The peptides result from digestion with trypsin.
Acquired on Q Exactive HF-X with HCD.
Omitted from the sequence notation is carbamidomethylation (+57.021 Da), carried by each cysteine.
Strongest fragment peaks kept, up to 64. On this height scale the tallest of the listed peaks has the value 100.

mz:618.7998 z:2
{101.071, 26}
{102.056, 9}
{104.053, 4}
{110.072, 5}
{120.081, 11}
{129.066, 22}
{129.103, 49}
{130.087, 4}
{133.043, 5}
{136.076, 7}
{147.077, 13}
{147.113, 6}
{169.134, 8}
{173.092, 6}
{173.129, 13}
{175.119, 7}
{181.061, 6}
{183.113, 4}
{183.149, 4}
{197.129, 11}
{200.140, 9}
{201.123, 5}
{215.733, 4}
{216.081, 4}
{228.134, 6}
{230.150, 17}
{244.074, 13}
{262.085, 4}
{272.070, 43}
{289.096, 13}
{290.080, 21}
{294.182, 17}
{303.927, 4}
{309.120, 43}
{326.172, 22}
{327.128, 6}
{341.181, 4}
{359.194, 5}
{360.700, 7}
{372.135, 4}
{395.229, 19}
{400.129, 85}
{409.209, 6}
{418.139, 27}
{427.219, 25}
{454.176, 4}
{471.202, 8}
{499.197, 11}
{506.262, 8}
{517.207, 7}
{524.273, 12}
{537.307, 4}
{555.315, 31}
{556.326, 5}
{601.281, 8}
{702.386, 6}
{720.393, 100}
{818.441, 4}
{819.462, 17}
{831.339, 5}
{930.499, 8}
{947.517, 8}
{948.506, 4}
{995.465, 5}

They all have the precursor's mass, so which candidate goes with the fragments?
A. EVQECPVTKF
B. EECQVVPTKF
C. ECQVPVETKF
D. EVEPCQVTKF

Result: C, ECQVPVETKF. Matches among the b and y ions: 2 for A, 2 for B, 10 for C and 2 for D.

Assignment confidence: 99%
Identified fragments:
294.182  y2
395.229  y3
524.273  y4
720.393  y6
360.700  y6²⁺
819.462  y7
947.517  y8
290.080  b2
418.139  b3
517.207  b4
506.262  y4-H2O
702.386  y6-H2O
930.499  y8-NH3
272.070  b2-H2O
400.129  b3-H2O
499.197  b4-H2O
102.056  a1
262.085  a2
169.134  int(VP-CO)
197.129  int(VP)
200.140  int(QV-CO)
228.134  int(QV)
230.150  int(TK)
289.096  int(CQ)
326.172  int(PVE)
341.181  int(ETK-H2O)
359.194  int(ETK)
427.219  int(PVET)
555.315  int(PVETK)
101.071  imm. Q
120.081  imm. F
133.043  imm. C(cam)